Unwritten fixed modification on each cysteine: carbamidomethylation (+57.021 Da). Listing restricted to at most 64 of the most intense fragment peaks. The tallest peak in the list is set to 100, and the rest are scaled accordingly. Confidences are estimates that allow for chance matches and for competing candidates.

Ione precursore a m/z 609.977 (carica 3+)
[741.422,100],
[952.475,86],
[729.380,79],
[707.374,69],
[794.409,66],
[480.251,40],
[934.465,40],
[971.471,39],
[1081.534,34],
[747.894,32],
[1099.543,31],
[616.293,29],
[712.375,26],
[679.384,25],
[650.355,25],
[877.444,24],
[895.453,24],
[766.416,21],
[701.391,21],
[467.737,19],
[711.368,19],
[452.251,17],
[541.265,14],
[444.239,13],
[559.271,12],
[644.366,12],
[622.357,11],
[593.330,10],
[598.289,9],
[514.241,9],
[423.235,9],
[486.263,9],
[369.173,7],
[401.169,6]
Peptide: SKVEDGIFGTSGGIGFT[Formyl]K (prob. 0.80)
Neutral mass: 1826.909 Da
Marked peaks:
- y(4), 480.251
- y(5), 593.330
- y(6), 650.355
- y(7), 707.374
- y(8), 794.409
- y(9), 895.453
- y(10), 952.475
- y(11), 1099.543
- b(5), 559.271
- b(6), 616.293
- b(7), 729.380
- y(9)-H2O, 877.444
- y(10)-H2O, 934.465
- y(10)-H2O(2+), 467.737
- y(11)-H2O, 1081.534
- b(5)-H2O, 541.265
- b(6)-H2O, 598.289
- b(7)-H2O, 711.368
- VEDG internal, 401.169

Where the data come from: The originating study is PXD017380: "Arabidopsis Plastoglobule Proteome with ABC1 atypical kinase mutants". This one is from Arabidopsis thaliana. Digestion protease: trypsin. Measured on Q Exactive.